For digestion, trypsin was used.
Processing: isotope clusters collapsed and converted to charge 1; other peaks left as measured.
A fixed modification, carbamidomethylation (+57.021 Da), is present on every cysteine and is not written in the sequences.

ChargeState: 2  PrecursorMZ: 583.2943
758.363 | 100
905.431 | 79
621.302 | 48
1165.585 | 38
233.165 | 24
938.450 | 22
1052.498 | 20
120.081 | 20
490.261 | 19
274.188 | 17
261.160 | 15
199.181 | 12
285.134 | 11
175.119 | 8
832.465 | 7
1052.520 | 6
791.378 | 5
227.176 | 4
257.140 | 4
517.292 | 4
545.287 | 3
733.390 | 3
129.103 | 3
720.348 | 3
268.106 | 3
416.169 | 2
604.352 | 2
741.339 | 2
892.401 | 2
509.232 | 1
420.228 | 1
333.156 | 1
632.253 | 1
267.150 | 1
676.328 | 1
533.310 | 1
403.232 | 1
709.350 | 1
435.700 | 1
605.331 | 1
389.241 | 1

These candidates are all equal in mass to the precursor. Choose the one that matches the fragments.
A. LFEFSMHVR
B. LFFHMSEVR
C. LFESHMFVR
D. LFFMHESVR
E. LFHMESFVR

The peptide is LFFHMSEVR (B). Ion matches (b and y): 6 for A, 12 for B, 6 for C, 9 for D and 6 for E.

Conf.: very high, 99%
Assignments: 175.119 y1; 274.188 y2; 403.232 y3; 490.261 y4; 621.302 y5; 758.363 y6; 905.431 y7; 1052.498 y8; 261.160 b2; 545.287 b4; 676.328 b5; 892.401 b7; 741.339 y6-NH3; 233.165 a2; 517.292 a4; 1165.585 prec; 257.140 FH-CO internal; 285.134 FH internal; 120.081 immonium F